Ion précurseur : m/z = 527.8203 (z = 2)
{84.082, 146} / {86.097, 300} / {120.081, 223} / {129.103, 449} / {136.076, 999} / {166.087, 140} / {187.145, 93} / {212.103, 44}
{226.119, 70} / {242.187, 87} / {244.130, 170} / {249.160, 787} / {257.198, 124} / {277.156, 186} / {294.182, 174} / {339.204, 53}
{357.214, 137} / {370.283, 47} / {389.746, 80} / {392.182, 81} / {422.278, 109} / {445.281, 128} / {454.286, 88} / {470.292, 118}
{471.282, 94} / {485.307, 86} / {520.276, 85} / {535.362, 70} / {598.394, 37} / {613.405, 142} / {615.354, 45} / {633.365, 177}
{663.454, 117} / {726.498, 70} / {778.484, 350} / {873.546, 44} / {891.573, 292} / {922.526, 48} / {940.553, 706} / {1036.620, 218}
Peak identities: 84.082 [immonium K-NH3], 86.097 [immonium L/I], 120.081 [immonium F], 136.076 [immonium Y], 166.087 [y1], 242.187 [internal KI], 244.130 [internal DK], 249.160 [a2], 257.198 [internal KK], 277.156 [b2], 294.182 [y2], 357.214 [internal LDK], 370.283 [internal KIK], 389.746 [y6++], 392.182 [b3], 422.278 [y3], 445.281 [b7++], 485.307 [internal DKIK], 520.276 [b4], 535.362 [y4], 615.354 [b5-H2O], 633.365 [b5], 663.454 [y5], 778.484 [y6], 891.573 [y7]
Putative peptide: YLDKIKKF (almost certain)
Precursor error: +3.6 ppm
Intensity explained: 69%
Bonds covered: 7 of 7
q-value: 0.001
From protein: Nesprin-2 (SYNE2, Q8WXH0)
Protein positions: 2556-2563
Organism: Homo sapiens
Precursor neutral mass: 1053.626 Da
Order taken from the database: none

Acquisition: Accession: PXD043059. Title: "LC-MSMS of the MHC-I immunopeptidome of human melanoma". Biological source: Homo sapiens. Sample details: extract: MHC class I immunoprecipitated peptides. No protease step here; the peptides were measured undigested. Mass spectrometer used: orbitrap.